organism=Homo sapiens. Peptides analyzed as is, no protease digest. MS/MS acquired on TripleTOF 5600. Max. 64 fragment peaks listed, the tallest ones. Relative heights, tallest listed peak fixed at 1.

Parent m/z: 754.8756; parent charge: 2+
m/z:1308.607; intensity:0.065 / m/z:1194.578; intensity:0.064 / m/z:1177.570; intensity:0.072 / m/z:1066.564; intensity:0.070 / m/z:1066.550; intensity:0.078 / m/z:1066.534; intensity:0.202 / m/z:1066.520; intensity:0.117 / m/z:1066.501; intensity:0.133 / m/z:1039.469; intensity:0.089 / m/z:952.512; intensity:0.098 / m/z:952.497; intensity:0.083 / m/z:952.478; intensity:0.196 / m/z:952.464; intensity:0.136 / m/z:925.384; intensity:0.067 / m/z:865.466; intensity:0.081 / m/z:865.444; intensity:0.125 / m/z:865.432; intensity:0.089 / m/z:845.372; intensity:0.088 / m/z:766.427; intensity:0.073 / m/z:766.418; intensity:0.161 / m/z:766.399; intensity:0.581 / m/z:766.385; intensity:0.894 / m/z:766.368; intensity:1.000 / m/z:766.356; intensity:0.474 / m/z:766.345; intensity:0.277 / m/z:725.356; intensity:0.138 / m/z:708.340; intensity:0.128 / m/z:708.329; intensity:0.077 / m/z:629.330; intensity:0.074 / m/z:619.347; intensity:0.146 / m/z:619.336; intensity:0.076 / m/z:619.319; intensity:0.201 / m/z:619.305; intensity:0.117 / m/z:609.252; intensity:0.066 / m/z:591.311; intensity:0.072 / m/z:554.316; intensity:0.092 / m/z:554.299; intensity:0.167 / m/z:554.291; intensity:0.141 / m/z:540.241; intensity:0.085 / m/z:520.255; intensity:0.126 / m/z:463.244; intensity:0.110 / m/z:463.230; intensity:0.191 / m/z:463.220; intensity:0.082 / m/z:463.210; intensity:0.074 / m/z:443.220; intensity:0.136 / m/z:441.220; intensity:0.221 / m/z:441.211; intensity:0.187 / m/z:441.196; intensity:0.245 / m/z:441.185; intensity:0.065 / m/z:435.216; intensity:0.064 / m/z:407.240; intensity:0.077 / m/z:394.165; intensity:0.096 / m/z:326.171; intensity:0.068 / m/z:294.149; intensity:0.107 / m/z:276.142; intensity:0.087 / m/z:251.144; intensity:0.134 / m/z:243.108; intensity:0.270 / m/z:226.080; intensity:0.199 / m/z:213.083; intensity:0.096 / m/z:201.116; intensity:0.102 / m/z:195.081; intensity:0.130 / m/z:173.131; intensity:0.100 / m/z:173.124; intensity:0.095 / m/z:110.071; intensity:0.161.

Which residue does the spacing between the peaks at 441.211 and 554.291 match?
Taking the difference yields 113.080, in agreement with leucine or isoleucine (L/I), residue mass 113.084.

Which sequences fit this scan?
SLNQNSVPDIHGVE
How sure: 99%

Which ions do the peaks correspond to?
imm H at 110.071, a2 at 173.131, b2 at 201.116, internal PDI at 326.171, internal IHGV at 407.240, y4 at 441.211, b4 at 443.220, internal PDIH at 463.230, internal PDIHG at 520.255, b5-NH3 at 540.241, y5 at 554.291, internal PDIHGV at 619.319, b7-H2O at 725.356, y7 at 766.368, y8 at 865.444, y9 at 952.478, y10 at 1066.520, y11-NH3 at 1177.570, y11 at 1194.578, y12 at 1308.607